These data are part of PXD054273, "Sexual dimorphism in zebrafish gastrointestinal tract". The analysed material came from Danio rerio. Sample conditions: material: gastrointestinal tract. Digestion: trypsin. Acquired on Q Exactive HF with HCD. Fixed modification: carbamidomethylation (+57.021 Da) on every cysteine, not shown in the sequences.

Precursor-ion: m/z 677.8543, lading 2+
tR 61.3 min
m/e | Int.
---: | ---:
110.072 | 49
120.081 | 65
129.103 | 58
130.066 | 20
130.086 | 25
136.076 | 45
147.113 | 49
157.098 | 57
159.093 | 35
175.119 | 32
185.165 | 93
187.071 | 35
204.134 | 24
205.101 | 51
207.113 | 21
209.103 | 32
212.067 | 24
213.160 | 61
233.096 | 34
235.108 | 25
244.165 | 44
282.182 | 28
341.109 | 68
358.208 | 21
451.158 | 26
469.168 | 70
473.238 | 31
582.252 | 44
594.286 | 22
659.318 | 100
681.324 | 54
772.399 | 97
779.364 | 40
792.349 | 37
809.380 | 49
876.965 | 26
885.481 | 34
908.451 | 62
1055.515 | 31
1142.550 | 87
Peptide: VLSFVQSFQDGK
Confidence in the match: 99%
Mods: none
Elemental formula: C62H95N15O19
Explained intensity: 41%
Bonds covered: 8 of 11
Protein: Protein FAM91A1 (fam91a1, Q6TEP1)
Species: Danio rerio
Neutral mass: 1353.694 Da
Order not fixed by the main ion series: V1-L2, F8-D10
Marked peaks: 185.17 [a2]; 1142.55 [y10]; 120.08 [imm. F]; 908.45 [y8]; 213.16 [b2]; 129.10 [y1-H2O]; 681.32 [y6]; 809.38 [y7]; 147.11 [y1]; 792.35 [y7-NH3]; 1055.52 [y9]; 282.18 [b3-H2O]; 130.09 [y1-NH3]; 204.13 [y2]; 594.29 [y5]